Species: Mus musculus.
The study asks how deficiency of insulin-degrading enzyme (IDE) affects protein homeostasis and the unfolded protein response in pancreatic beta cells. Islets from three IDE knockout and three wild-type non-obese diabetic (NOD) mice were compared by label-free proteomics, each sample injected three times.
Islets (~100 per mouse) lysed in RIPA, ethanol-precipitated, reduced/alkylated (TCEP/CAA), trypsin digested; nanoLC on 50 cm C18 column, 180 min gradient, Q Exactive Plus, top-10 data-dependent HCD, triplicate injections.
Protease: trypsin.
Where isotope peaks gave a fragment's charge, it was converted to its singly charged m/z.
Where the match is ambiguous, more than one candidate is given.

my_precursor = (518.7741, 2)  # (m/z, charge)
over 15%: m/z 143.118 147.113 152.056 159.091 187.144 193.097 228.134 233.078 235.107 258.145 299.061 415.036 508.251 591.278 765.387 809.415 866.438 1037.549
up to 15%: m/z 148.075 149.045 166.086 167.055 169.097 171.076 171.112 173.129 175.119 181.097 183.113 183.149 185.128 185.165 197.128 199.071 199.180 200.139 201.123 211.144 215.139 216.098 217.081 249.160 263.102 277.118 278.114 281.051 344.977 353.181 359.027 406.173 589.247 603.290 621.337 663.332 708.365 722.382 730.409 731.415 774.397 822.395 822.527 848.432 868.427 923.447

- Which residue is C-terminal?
  Arginine [R].

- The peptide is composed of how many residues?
  Residues: 9.

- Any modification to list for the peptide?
  Yes. To be listed: carbamidomethylation on the N-terminus.

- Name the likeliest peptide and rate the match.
    [Carbamidomethyl]-IGSTIFGER (confidence 85%)
  something unlisted (confidence 15%)

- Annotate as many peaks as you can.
  y1	175.119
y4	508.251
y5	621.337
y6	722.382
y7	809.415
y8	866.438
b1	171.112
b2	228.134
y6-NH3^2	353.181
y8-H2O	848.432
a1	143.118
a2	200.139

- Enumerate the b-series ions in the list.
  b1 and b2.

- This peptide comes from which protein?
  Pyridoxal phosphate homeostasis protein (Plpbp, Q9Z2Y8), residues 242 to 250.

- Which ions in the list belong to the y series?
  y1, y4, y5, y6, y7 and y8.

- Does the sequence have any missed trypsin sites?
  The peptide contains none.